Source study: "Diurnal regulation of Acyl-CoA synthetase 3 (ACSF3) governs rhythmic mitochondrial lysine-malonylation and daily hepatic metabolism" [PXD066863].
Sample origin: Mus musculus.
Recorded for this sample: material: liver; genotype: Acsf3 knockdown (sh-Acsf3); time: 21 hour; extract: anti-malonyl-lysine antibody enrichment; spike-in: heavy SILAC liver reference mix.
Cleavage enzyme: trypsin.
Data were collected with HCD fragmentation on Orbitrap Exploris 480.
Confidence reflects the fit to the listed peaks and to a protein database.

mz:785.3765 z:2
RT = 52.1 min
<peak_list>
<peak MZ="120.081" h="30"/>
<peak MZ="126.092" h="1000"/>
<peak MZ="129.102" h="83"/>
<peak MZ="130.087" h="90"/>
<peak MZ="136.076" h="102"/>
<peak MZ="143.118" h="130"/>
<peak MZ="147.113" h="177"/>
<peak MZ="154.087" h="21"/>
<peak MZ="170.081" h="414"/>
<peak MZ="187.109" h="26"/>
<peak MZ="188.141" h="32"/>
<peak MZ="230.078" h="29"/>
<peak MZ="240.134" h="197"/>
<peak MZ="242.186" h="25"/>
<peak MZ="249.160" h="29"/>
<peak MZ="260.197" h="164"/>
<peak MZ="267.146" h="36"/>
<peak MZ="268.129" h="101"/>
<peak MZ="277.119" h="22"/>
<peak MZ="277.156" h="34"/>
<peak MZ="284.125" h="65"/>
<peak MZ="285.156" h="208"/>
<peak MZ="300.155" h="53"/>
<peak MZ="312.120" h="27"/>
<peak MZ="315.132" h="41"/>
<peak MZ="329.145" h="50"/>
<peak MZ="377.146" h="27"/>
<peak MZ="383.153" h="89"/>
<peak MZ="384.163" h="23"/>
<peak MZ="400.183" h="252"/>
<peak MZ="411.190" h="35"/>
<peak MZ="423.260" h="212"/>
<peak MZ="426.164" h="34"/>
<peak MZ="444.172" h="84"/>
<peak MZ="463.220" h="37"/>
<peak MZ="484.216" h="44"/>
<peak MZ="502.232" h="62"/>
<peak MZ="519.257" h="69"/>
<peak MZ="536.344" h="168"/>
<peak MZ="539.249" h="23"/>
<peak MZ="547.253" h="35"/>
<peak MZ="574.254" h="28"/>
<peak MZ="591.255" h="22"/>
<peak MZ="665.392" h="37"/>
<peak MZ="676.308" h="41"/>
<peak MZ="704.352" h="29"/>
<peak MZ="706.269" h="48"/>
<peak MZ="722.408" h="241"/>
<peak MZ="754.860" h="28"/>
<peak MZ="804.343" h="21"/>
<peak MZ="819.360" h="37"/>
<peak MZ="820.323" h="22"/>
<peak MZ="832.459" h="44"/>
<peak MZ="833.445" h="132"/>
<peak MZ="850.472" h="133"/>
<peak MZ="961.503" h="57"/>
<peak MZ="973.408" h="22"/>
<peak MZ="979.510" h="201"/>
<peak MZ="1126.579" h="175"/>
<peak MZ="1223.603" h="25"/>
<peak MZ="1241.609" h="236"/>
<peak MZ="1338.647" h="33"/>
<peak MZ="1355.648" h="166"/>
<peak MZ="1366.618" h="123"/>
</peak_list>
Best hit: K[Malonyl]NDFEQGELYLK
Estimated probability: 0.99
Also possible: none
Theoretical neutral mass: 1568.7359 Da
Share of listed intensity explained: 48%
Bonds covered: 11 of 11
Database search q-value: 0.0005
Precursor neutral mass: 1568.738 Da
Fragment ions: 120.081 is imm F, 129.102 is y1-H2O, 130.087 is y1-NH3, 136.076 is imm Y, 147.113 is y1, 187.109 is a1, 230.078 is internal ND, 242.186 is y2-H2O, 249.160 is internal LY-CO, 260.197 is y2, 277.119 is internal FE, 277.156 is internal LY, 300.155 is internal GEL, 312.120 is b2-NH3, 315.132 is internal EQG, 329.145 is b2, 377.146 is internal NDF, 423.260 is y3, 426.164 is b3-H2O, 444.172 is b3, 463.220 is internal GELY, 536.344 is y4, 574.254 is b9++, 665.392 is y5, 722.408 is y6, 832.459 is y7-H2O, 833.445 is y7-NH3, 850.472 is y7, 961.503 is y8-H2O, 979.510 is y8, 1126.579 is y9, 1223.603 is y10-H2O, 1241.609 is y10, 1355.648 is y11